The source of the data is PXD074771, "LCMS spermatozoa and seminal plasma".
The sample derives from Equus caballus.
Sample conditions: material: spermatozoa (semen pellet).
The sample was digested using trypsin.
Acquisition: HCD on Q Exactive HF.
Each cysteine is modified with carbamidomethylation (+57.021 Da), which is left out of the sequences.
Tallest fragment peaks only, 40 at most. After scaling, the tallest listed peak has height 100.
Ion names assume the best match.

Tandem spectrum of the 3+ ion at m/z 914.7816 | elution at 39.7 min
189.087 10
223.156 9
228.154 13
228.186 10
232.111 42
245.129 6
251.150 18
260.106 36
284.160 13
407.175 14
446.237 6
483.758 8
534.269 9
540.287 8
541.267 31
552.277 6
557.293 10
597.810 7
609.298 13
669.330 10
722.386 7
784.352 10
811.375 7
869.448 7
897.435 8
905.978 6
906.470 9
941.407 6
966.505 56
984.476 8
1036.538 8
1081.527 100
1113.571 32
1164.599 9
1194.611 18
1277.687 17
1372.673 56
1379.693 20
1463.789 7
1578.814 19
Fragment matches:
- 189.09: b2
- 284.16: b3-18
- 540.29: y4
- 541.27: y9(2+)
- 597.81: y10(2+)
- 669.33: y5
- 784.35: y6
- 897.44: y7
- 984.48: y8
- 1081.53: y9
- 1194.61: y10
- 1379.69: y12
Call: TSLSQLDYNNNLGQLPSLDEHIDR
Confidence: 90%
PTMs: none
Calculated monoisotopic mass: 2741.3257 Da
Bonds covered: 9 of 23
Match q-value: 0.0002
Protein match: Prominin 1 (PROM1, A0A9L0TQC0)
Precursor neutral mass: 2741.323 Da
Probable co-eluting peptide: HLDSVLQQLQTEVYR/2 at m/z 914.98, with b2 251.15, b5 552.28, y8 1036.54, y9 1164.60, y10 1277.69, y12 1463.79, y13 1578.81